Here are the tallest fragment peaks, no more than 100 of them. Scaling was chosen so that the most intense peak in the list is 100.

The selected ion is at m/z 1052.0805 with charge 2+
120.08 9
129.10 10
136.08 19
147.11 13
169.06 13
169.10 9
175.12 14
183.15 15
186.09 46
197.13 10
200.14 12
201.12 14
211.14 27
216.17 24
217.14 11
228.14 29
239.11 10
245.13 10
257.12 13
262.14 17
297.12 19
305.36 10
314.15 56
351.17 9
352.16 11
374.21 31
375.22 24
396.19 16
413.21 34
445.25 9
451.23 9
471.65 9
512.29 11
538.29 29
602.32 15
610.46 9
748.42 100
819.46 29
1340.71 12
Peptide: GQQVMIVTNVTLAPLYLDK
Reliability: high, 99%
Modifications: none | Chemical formula: C95H159N23O28S | Error: +0.9 ppm | Cleavages seen: 9 of 18 | Protein match: 3-dehydroquinate synthase (aroB, B4F0B1) | Location: 34-52 | Species: Proteus mirabilis | Neutral mass: 2102.146 Da | Order not shown by the fragments: G1-Q2, M5-L12, P14-L15
Ions assigned:
147.11 y1
262.14 y2
375.22 y3
538.29 y4
748.42 y6
819.46 y7
186.09 b2
314.15 b3
413.21 b4
129.10 y1-H2O
169.06 b2-NH3
297.12 b3-NH3
396.19 b4-NH3
169.10 AP internal
183.15 PL-CO internal
201.12 VT internal
211.14 PL internal
217.14 MI-CO internal
228.14 QV internal
245.13 MI internal
257.12 QQ internal
374.21 PLY internal
445.25 MIVT internal
602.32 PLYLD internal
136.08 Y immonium

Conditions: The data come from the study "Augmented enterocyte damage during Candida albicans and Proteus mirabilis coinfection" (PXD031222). Organisms in this study: Candida albicans and Proteus mirabilis HI4320. The sample: strain: HI4320; medium: KBM cell culture medium; treatment: none (unconditioned medium); time: 5 h. The sample was digested using trypsin. Analysis was carried out on Q Exactive HF.